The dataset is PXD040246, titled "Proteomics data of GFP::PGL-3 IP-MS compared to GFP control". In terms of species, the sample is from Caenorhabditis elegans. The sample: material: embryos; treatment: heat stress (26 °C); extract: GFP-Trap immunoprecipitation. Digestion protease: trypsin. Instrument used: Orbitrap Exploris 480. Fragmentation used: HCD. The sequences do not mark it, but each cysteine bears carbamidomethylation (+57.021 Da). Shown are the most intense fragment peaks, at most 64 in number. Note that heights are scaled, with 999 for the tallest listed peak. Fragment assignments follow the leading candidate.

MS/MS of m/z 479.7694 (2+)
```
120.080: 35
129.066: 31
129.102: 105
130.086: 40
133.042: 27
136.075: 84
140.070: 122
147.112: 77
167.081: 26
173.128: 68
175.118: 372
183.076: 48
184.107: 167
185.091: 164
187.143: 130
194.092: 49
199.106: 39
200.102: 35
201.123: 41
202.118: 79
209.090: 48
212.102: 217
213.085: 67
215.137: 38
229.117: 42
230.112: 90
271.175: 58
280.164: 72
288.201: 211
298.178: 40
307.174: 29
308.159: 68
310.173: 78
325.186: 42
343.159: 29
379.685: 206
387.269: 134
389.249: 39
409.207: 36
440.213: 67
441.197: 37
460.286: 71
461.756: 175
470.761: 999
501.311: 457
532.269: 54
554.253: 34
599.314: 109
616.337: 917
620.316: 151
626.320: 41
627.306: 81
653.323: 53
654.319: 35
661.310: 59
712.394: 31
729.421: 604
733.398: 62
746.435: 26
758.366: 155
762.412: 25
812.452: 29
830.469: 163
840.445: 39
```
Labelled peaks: 175.118 y1+ +R; 288.201 y2+ +I; 387.269 y3+ +V; 501.311 y4+ +N; 616.337 y5+ +D; 729.421 y6+ +I; 830.469 y7+ +T; 230.112 b2+ +QT; 271.175 y2-NH3+; 599.314 y5-NH3+; 712.394 y6-NH3+; 812.452 y7-H2O+; 212.102 b2-H2O+; 213.085 b2-NH3+; 325.186 b3-H2O+; 440.213 b4-H2O+; 441.197 b4-NH3+; 554.253 b5-H2O+; 653.323 b6-H2O+; 202.118 a2+; 470.761 precursor-H2O++; 187.143 int TI-CO; 201.123 int ID-CO; 215.137 int TI; 229.117 int ID; 343.159 int IDN
Proposed sequence: QTIDNVIR - 99%
PTMs: none; Calculated mass: 957.5243 Da; Cleavages seen: 7 of 7; Protein: Nuclear RNAi defective-3 protein (nrde-3, Q21691); Residues: 720-727; Precursor neutral mass: 957.524 Da; Order taken from the database: none